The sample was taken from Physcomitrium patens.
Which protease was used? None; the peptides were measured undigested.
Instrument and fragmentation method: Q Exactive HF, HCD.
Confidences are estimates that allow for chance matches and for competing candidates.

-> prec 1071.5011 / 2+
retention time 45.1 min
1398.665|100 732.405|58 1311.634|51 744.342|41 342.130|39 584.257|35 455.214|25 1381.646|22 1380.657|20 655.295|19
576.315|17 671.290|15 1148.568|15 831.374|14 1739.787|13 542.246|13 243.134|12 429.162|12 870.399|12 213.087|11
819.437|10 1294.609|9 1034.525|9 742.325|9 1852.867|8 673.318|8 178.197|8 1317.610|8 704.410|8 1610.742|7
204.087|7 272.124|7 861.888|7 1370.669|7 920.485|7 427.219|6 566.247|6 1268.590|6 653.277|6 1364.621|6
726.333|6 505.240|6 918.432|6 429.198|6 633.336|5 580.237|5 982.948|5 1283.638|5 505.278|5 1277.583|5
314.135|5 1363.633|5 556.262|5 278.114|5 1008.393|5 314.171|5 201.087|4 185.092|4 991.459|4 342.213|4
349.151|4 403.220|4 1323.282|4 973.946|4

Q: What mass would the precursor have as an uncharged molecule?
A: 2140.988 Da, from (m/z − 1.00728) × 2.

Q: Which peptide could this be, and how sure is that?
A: KVNYAGVSTNNYSPDELEAA 99%

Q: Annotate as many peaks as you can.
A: 1398.67 b13, 732.41 b7, 1311.63 b12, 744.34 y7, 342.13 internal-PDE, 584.26 internal-PDELE, 455.21 internal-PDEL, 1381.65 b13-NH3, 1380.66 b13-H2O, 655.30 internal-PDELEA, 576.32 b5, 1148.57 b11, 831.37 y8, 1739.79 b16, 243.13 internal-EL, 429.16 internal-SPDE, 870.40 b16^2+, 213.09 internal-PD, 819.44 b8, 1294.61 b12-NH3, 1034.53 b10, 1852.87 b17, 704.41 a7, 1610.74 b15, 272.12 y3-H2O, 861.89 b16-NH3^2+, 1370.67 a13, 920.49 b9, 726.33 y7-H2O, 918.43 b17-NH3^2+, 633.34 b6, 982.95 b18-NH3^2+, 1283.64 a12, 505.28 b4, 278.11 internal-NY, 314.17 internal-LEA, 201.09 internal-EA, 185.09 internal-SP, 991.46 b18^2+, 342.21 b3, 349.15 internal-NYA, 403.22 y4

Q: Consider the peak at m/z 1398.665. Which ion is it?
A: The annotation at m/z 1398.665 is b13, which stands for the first 13 residues (KVNYAGVSTNNYS), charge 1+.

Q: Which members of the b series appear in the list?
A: b3, b4, b5, b6, b7, b8, b9, b10, b11, b12, b13, b15, b16, b17 and b18.

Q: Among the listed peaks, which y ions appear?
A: y4, y7 and y8.